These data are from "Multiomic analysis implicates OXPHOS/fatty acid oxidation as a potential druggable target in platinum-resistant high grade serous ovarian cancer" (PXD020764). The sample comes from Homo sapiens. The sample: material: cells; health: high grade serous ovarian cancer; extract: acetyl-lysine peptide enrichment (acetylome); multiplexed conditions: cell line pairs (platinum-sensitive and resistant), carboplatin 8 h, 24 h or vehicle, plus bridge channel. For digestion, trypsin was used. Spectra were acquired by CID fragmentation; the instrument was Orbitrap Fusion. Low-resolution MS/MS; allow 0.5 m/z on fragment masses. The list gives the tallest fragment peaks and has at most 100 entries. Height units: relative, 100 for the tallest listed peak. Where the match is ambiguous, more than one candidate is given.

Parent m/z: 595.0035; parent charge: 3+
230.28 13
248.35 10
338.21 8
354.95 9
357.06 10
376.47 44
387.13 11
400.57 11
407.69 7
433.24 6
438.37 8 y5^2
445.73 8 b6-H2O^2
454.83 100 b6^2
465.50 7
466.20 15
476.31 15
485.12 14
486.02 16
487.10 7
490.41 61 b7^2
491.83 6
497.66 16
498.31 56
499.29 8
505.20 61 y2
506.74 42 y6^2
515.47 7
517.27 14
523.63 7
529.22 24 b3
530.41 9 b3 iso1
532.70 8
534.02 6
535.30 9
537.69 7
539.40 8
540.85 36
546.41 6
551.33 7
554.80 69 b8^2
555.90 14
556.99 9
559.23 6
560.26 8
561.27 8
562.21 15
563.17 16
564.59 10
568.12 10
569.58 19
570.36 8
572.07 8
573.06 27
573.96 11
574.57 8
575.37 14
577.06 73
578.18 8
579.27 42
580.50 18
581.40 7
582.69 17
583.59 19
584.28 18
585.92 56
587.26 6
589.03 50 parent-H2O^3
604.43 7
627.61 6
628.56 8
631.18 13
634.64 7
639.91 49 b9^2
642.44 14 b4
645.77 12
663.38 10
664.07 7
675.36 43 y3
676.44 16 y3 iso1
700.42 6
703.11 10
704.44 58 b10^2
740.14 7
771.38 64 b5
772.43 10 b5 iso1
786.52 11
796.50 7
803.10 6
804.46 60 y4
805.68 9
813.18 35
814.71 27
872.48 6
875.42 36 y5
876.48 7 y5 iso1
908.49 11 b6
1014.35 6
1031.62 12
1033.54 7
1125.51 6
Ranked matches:
  [+229.1629]-VAEIEHAEK[+42.0106]EK[+229.1629] (very high, 99%)
PTMs: a TMT 6/10/11-plex tag on the N-terminus, acetylation on K9 and a TMT 6/10/11-plex tag on K11; Formula: C73[13C]8H133N17[15N]2O25; Monoisotopic mass: 1781.9929 Da; Precursor mass error: -2.4 ppm; Source protein: T-complex protein 1 subunit beta (CCT2, P78371); Residues: 264-274; Protein's organism: Homo sapiens